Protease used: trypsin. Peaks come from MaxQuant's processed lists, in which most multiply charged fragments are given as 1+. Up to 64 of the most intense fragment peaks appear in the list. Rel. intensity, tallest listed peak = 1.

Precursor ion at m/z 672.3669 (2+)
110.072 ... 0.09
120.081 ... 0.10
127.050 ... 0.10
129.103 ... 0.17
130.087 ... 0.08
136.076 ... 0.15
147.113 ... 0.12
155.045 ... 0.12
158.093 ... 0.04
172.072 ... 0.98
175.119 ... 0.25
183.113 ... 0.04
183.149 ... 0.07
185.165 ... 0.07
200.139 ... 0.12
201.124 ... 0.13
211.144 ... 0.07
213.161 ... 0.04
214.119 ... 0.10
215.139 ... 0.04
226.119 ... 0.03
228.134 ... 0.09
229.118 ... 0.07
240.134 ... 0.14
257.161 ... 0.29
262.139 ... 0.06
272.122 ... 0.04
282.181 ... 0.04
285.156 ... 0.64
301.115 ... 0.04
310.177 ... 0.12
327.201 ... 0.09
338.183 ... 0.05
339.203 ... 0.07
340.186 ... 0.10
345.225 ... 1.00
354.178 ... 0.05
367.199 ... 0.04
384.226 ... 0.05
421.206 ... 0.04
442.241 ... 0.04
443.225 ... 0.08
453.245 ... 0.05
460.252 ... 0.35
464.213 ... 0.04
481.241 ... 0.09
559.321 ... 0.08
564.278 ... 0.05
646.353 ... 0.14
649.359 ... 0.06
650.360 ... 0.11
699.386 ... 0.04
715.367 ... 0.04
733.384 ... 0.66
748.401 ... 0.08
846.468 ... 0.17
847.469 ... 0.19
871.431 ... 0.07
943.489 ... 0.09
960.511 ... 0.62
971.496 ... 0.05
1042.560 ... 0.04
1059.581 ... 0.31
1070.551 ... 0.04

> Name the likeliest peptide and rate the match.
GNIVNISSVN[Deamidated]GIR, firm

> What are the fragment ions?
- y1 +R, 175.119
- y3 +GI, 345.225
- y4 +N[Deamidated], 460.252
- y5 +V, 559.321
- y6 +S, 646.353
- y7 +S, 733.384
- y7^2+, 367.199
- y8 +I, 846.468
- y9 +N, 960.511
- y10 +V, 1059.581
- b2 +GN, 172.072
- b3 +I, 285.156
- b4 +V, 384.226
- y1-17, 158.093
- y4-18, 442.241
- y4-17, 443.225
- y9-17, 943.489
- y10-17, 1042.560
- b2-17, 155.045
- b5-17, 481.241
- a3, 257.161
- internal IS-18, 183.113
- internal IV-28, 185.165
- internal NI-28, 200.139
- internal IS, 201.124
- internal IV, 213.161
- internal VN, 214.119
- internal NI, 228.134
- internal VN[Deamidated]G, 272.122
- internal NIV, 327.201
- y8 isotope, 847.469